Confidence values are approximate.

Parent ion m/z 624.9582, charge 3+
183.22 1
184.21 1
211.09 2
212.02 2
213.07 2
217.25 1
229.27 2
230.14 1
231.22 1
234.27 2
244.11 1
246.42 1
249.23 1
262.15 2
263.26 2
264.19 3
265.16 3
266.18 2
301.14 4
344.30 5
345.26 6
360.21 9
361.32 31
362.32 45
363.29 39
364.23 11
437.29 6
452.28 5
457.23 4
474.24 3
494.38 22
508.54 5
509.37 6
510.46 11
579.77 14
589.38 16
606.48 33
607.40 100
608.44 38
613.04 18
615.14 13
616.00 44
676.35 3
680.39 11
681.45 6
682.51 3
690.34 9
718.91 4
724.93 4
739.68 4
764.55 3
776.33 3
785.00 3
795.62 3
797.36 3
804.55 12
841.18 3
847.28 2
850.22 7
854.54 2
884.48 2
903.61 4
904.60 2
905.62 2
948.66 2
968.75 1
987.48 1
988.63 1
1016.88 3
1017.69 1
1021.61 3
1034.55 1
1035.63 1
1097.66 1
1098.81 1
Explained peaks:
b3 262.15
y3-H2O 362.32
y4 437.29
y5 494.38
y7 680.39
y7 isotope 681.45
b13++ 690.34
b14++ 718.91
y14++ 724.93
y16++ 850.22
First choice: SSSYFK(+4)DSESADAGGAQR(+6) (0.65)
Precursor neutral mass: 1871.853 Da

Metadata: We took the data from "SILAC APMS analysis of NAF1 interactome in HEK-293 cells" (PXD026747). The biological material was derived from Homo sapiens. Experimental condition: strain: Flp-In T-REx 293; material: cells; time: 3 h induction. Cleaved with trypsin. Instrument = LTQ Orbitrap Elite. Fragment m/z values are accurate only to about 0.5.